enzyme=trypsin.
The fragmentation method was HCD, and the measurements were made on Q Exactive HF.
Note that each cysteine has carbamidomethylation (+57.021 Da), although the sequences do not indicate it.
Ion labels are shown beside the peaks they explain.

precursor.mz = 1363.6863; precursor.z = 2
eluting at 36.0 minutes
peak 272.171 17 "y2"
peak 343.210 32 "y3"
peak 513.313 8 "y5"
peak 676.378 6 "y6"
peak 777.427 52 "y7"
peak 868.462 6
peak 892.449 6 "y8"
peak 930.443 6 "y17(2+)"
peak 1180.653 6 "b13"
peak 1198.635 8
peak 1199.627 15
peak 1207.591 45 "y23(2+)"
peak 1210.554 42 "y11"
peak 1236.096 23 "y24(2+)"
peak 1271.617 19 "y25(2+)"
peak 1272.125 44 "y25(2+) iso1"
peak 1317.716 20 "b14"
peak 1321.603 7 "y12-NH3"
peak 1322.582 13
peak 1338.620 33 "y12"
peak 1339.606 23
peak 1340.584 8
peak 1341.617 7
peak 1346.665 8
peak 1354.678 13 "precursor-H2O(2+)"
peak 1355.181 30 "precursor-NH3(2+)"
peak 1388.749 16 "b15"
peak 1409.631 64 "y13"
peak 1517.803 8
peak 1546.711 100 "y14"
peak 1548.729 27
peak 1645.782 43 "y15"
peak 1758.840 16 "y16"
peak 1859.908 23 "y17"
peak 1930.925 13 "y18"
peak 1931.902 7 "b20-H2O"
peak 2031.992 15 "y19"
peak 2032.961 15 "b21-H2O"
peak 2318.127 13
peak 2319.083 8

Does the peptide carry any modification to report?
No, there is none to report.

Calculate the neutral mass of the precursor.
In daltons, 2725.358, from (m/z − 1.00728) × 2.

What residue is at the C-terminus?
That is arginine (R).

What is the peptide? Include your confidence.
#1 AIAGPPSTTATLVHAQGTCDTYAVAPR, probability 99%

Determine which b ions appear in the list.
b13, b14 and b15.

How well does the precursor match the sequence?
With a calculated m/z of 1363.6820, the error comes to +3.2 ppm.